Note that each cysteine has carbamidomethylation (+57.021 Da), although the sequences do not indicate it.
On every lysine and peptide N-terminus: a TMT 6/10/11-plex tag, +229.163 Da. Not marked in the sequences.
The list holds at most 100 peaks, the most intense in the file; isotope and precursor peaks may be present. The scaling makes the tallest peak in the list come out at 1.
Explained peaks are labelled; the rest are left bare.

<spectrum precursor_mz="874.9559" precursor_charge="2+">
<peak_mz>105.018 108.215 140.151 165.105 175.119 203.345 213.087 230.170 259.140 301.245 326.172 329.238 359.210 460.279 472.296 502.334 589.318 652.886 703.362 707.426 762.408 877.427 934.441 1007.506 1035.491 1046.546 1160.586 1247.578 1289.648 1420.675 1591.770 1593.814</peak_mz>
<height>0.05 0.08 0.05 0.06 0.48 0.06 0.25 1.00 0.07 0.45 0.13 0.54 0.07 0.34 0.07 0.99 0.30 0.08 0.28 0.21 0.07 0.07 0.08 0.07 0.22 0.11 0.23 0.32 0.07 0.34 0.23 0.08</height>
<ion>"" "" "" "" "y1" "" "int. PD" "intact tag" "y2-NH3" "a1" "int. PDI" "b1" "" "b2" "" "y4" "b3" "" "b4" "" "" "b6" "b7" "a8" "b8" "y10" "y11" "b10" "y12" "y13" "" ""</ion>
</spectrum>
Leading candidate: VMENSSGTPDILTR (0.99)
Elemental formula: C70[13C]4H126N19[15N]O26S; Intensity explained: 85%; Backbone bonds with an ion: 9 of 13; Protein: Aurora kinase B (AURKB, Q96GD4); Position in protein: 57-70; Organism: Homo sapiens

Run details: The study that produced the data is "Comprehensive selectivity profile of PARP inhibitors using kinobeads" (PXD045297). Sampled organism(s): Homo sapiens. Sample conditions: material: lysate mix of HEK293, K-562, HepG2 cells and placenta; method: kinobeads pull-down, TMT labelled. enzyme=trypsin.